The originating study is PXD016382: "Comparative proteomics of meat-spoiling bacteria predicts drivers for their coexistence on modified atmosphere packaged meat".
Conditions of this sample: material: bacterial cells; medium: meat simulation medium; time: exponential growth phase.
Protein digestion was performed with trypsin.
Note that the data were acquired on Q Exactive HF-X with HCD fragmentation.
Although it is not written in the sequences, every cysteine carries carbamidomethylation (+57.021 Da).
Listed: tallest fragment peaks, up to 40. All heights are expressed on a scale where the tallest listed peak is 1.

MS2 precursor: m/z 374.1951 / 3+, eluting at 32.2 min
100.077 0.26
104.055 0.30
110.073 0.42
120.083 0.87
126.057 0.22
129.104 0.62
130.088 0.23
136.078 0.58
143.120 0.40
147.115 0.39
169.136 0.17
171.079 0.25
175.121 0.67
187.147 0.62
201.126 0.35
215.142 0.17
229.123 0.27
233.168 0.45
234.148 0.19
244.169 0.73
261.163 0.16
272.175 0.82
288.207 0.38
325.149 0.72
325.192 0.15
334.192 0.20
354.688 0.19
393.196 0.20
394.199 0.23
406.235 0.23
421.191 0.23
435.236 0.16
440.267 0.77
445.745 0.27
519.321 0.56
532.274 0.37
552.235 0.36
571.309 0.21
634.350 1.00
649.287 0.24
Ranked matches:
- ESPVHMPAPR [high, 99%]
Calculated monoisotopic mass: 1119.5495 Da
Precursor error: +12.4 ppm
Protein match: Cell division protein FtsL (ftsL, A0AAW9JUA3)
Location: 25-34
Taxon: Carnobacterium maltaromaticum
Order not fixed by the main ion series: E1-V4, P7-A8
Interpreted peaks:
100.077 0.26 ?
104.055 0.30 imm. M
110.073 0.42 imm. H
120.083 0.87 ?
126.057 0.22 ?
129.104 0.62 ?
130.088 0.23 ?
136.078 0.58 ?
143.120 0.40 ?
147.115 0.39 ?
169.136 0.17 ?
171.079 0.25 ?
175.121 0.67 y1
187.147 0.62 ?
201.126 0.35 ?
215.142 0.17 ?
229.123 0.27 ?
233.168 0.45 ?
234.148 0.19 ?
244.169 0.73 ?
261.163 0.16 ?
272.175 0.82 y2
288.207 0.38 ?
325.149 0.72 ?
325.192 0.15 ?
334.192 0.20 int(PVH)
354.688 0.19 y6++
393.196 0.20 ?
394.199 0.23 ?
406.235 0.23 ?
421.191 0.23 ?
435.236 0.16 ?
440.267 0.77 y4
445.745 0.27 ?
519.321 0.56 ?
532.274 0.37 ?
552.235 0.36 ?
571.309 0.21 y5
634.350 1.00 ?
649.287 0.24 ?